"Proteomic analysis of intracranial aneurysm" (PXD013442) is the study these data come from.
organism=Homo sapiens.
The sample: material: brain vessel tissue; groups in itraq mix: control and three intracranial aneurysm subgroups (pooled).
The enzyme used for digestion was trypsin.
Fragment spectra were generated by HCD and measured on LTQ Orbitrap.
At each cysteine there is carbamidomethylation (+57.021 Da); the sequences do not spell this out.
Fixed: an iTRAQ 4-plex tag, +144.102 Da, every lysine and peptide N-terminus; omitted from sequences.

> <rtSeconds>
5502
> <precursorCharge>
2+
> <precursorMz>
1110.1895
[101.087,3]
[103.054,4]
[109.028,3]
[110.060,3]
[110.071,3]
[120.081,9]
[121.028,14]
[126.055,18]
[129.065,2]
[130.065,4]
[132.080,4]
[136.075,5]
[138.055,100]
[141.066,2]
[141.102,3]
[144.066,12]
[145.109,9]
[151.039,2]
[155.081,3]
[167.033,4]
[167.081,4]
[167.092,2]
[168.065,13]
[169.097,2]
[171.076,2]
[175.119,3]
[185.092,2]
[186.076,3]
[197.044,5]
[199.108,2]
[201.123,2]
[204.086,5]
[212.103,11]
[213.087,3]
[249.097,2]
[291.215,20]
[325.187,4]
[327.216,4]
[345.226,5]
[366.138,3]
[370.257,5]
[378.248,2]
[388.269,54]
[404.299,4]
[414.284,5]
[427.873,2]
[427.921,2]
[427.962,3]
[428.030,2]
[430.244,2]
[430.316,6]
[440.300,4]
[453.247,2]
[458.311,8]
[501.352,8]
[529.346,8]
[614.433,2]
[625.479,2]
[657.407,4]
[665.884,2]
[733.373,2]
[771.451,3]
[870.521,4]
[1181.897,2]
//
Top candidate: VTIAQGGVLPNIQAVLLPK (confidence 99%)
Modifications: only the fixed ones | Molecular formula: C97[13C]6H179N25[15N]2O26 | Precursor mass error: -0.5 ppm | Bond coverage: 10 of 18 | Observed mass: 2218.364 Da
Labelled peaks:
- y1, 291.215
- y2, 388.269
- y3, 501.352
- y4, 614.433
- b2, 345.226
- b3, 458.311
- b4, 529.346
- b5, 657.407
- b7, 771.451
- b8, 870.521
- y2-H2O, 370.257
- b2-H2O, 327.216
- b3-H2O, 440.300
- a3, 430.316
- internal-LPN, 325.187
- internal-PNIQ, 453.247
- cleaved tag, 145.109